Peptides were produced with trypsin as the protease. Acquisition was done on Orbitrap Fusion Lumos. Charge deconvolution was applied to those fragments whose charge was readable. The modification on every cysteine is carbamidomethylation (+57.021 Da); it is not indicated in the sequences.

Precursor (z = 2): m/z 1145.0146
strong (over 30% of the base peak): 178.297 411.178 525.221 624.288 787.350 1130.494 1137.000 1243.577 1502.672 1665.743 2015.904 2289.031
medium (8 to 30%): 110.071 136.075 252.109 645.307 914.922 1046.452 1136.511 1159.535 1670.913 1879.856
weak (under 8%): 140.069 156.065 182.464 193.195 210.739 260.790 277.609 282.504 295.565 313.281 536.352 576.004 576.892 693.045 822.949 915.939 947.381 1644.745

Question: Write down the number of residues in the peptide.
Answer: 18 residues.

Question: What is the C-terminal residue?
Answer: The residue is lysine (K).

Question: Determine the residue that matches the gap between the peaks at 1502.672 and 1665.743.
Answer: The gap comes to 163.071. The residue that fits is tyrosine (Y), residue mass 163.063.

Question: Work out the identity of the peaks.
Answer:
645.307 → y5
1130.494 → y9
1243.577 → y10
1502.672 → y12
1665.743 → y13
2015.904 → y16
411.178 → b3
525.221 → b4
624.288 → b5
787.350 → b6
947.381 → b7
1046.452 → b8
1159.535 → b9
1136.511 → precursor-NH3^2+
2289.031 → precursor
252.109 → int HN
110.071 → immonium H
136.075 → immonium Y

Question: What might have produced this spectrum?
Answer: SWHNVYCVINNQEMGFYK
Confidence in the match: 99%

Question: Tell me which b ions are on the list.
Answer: b3, b4, b5, b6, b7, b8 and b9.